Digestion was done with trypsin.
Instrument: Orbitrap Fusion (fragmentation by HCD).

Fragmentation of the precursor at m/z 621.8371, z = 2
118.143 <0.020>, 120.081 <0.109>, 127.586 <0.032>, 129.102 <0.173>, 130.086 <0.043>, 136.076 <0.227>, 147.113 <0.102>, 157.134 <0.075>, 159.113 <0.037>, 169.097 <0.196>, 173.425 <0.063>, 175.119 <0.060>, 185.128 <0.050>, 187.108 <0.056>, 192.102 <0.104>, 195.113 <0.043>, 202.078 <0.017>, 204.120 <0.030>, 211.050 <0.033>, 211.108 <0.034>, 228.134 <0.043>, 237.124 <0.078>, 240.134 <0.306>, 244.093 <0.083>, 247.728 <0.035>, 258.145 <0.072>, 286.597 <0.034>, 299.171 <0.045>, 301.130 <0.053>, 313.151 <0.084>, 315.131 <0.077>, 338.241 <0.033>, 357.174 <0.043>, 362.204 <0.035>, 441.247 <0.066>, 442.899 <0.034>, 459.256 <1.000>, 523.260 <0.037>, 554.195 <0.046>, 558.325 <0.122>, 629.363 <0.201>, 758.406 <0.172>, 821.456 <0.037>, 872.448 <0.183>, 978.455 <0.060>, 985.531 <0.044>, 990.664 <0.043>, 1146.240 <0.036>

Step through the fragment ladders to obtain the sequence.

Precursor m/z 621.8371, charge 2+, neutral mass 1241.660 Da.

y ions, from the C-terminus, starting at water plus a proton (19.018):
y1 147.113: +128.095 = K
y 362.204: +215.091 = a gap that fits N + T, or Q + S (order open)
y 459.256: +97.052 = P
y 558.325: +99.069 = V
y 629.363: +71.038 = A
y 758.406: +129.043 = E
y 872.448: +114.042 = N
y 985.531: +113.083 = L/I
What remains between the final y ion and the whole peptide (MH+)? 257.14 = a gap that fits A + W, or E + K, or R + T (order open)

With a proton (1.007) as the starting point, the b ladder from the N-terminus reads:
b2 187.108: +186.101 = a gap that fits S + V (order open)
b3 258.145: +71.037 = A

From these steps alone: <186.101>ALNEAVP<215.091>K. L stands for leucine or isoleucine, which have the same mass.

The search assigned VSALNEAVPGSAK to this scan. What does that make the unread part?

VS accounts for the 186.101 gap (calc. 186.100).
GSA accounts for the 215.091 gap (calc. 215.091).
Peptide mass: 1241.662 Da (calculated).

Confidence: 0.99
Fragment matches:
y1-H2O 129.102
y1-NH3 130.086
y1 147.113
internal AL-CO 157.134
a2 159.113
b2-H2O 169.097
internal AL 185.128
b2 187.108
internal LN 228.134
b3-H2O 240.134
internal NE 244.093
b3 258.145
internal ALN 299.171
internal PGSA 313.151
internal NEA 315.131
y4 362.204
y5-H2O 441.247
y5 459.256
y6 558.325
y7 629.363
y8 758.406
y9 872.448
y10 985.531